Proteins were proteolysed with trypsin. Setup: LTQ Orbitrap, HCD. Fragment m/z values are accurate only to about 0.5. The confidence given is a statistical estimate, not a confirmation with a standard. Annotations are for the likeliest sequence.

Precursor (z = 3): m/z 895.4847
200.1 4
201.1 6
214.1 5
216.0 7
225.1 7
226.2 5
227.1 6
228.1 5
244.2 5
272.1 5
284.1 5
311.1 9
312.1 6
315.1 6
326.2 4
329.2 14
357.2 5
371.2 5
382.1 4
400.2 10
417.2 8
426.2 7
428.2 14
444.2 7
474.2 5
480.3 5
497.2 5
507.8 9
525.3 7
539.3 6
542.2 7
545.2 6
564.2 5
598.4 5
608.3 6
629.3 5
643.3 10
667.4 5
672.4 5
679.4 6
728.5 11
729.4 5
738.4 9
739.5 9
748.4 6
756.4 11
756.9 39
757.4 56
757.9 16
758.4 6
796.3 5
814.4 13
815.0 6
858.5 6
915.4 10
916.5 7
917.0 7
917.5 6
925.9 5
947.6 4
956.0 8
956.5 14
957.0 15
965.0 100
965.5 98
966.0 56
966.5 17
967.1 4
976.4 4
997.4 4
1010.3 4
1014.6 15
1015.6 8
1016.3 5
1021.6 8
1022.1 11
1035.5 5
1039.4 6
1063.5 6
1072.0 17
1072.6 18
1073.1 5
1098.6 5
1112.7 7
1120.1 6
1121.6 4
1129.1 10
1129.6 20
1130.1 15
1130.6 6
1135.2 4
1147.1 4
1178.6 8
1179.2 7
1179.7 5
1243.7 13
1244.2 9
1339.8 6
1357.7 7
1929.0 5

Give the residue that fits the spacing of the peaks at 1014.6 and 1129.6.
A residue mass of 115.0, that of aspartate (D), matches the observed gap of 115.0.

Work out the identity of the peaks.
814.4 y7 | 1014.6 y9 +AE | 507.8 y9^2 | 1129.6 y10 +D | 629.3 y11^2 +K | 728.5 y13^2 +VV | 757.4 y14^2 +G | 1929.0 y18 | 965.0 y18^2 | 1021.6 y19^2 +I | 1072.0 y20^2 +T | 1129.1 y21^2 +N | 1178.6 y22^2 +V | 200.1 b2 +KA | 329.2 b3 +E | 428.2 b4 +V | 542.2 b5 +N | 643.3 b6 +T | 756.4 b7 +I | 956.0 y18-18^2 | 311.1 b3-18 | 525.3 b5-17 | 738.4 b7-18 | 1039.4 b10-18 | 400.2 a4 | 1015.6 y9 isotope

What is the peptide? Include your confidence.
KAEVNTIPGFDGVVKDAEEAVRIAR
Probability correct: 99%

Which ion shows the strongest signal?
At m/z 965.0 the ion is y18^2, which denotes the last 18 residues (PGFDGVVKDAEEAVRIAR), charge 2+.

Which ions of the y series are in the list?
y7, y9, y10, y11, y13, y14, y18, y19, y20, y21 and y22.